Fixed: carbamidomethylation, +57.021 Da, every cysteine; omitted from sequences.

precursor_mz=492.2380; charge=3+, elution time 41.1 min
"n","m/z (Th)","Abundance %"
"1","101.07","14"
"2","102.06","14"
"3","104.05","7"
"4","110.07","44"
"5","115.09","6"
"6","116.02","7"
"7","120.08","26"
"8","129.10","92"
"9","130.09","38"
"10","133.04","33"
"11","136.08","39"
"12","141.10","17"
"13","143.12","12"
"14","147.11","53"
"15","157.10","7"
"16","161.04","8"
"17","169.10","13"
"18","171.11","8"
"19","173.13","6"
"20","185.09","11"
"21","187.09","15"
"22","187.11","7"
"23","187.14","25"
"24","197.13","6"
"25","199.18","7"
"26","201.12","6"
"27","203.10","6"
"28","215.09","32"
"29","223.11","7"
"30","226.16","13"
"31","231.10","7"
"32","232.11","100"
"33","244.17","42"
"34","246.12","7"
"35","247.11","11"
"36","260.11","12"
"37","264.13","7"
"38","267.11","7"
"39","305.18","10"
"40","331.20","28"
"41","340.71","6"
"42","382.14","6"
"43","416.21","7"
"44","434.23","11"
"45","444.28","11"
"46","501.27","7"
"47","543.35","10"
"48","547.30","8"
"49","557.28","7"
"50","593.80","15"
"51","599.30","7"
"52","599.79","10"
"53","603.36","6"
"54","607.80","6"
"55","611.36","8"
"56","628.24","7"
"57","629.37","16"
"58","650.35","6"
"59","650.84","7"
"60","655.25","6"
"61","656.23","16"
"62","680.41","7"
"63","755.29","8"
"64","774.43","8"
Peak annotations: 232.11 a2 | 129.10 y1-H2O | 147.11 y1 | 110.07 imm(H) | 244.17 y2 | 136.08 imm(Y) | 130.09 y1-NH3 | 133.04 a1 | 331.20 y3 | 101.07 imm(Q) | 102.06 imm(E) | 226.16 y2-H2O | 260.11 b2 | 444.28 y4 | 185.09 int(SP) | 599.79 y10-NH3(2+) | 543.35 y5 | 599.30 y10-H2O(2+) | 267.11 int(EH) | 157.10 y3-H2O(2+) | 680.41 y6 | 382.14 int(DEH) | 201.12 int(IS) | 340.71 y6(2+) | 173.13 int(IS-CO)
Peptide matches:
- CVQYDEHVISPK - 0.99
Theoretical neutral mass: 1473.6922 Da; Bond coverage: 7 of 11; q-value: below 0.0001; Protein match: Glucocorticoid modulatory element-binding protein 2 (Gmeb2, P58929); Residues: 117-128; Organism: Mus musculus; Precursor neutral mass: 1473.692 Da

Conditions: Biological source: Mus musculus. Experimental condition: fraction: SAX fraction pH 11. Enzymatic digestion was performed using trypsin. Peptides were fragmented with HCD.